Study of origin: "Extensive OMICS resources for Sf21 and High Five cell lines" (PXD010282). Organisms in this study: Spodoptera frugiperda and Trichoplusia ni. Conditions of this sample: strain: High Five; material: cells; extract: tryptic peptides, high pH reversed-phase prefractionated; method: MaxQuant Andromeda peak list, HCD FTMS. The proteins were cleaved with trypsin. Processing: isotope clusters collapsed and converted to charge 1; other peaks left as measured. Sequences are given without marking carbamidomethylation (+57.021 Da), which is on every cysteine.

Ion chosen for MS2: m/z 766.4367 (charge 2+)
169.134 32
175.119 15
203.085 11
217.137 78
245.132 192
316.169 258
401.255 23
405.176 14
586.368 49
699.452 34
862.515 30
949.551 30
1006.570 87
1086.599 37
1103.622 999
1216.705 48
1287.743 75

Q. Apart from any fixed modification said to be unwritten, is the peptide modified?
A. No modifications to list.

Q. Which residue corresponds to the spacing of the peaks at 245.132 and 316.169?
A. The distance between the peaks is 71.037, which fits the residue mass of alanine (A), 71.037.

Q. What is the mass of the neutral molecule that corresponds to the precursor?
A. 1530.859 Da, which is the difference m/z − 1.00728 multiplied by 2.

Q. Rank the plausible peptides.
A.
  LMALPGSYIGQLLR	99%

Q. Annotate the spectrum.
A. 175.119 -> y1; 586.368 -> y5; 699.452 -> y6; 862.515 -> y7; 949.551 -> y8; 1006.570 -> y9; 1103.622 -> y10; 1216.705 -> y11; 1287.743 -> y12; 245.132 -> b2; 316.169 -> b3; 1086.599 -> y10-NH3; 217.137 -> a2; 203.085 -> int. MA; 405.176 -> int. PGSY

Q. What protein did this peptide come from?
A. OCIA domain-containing protein 1 isoform X1 (LOC118268843, A0A9R0D469, Spodoptera frugiperda), residues 117 to 130 (other genes whose proteins hold it: 2).

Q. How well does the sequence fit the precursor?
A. The error is -0.2 ppm relative to the theoretical m/z of 766.4369.

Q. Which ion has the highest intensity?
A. The peak at m/z 1103.622 belongs to y10, i.e. the last 10 residues (PGSYIGQLLR), charge 1+.

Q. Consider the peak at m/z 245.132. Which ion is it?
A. m/z 245.132 corresponds to b2, i.e. the first 2 residues (LM), charge 1+.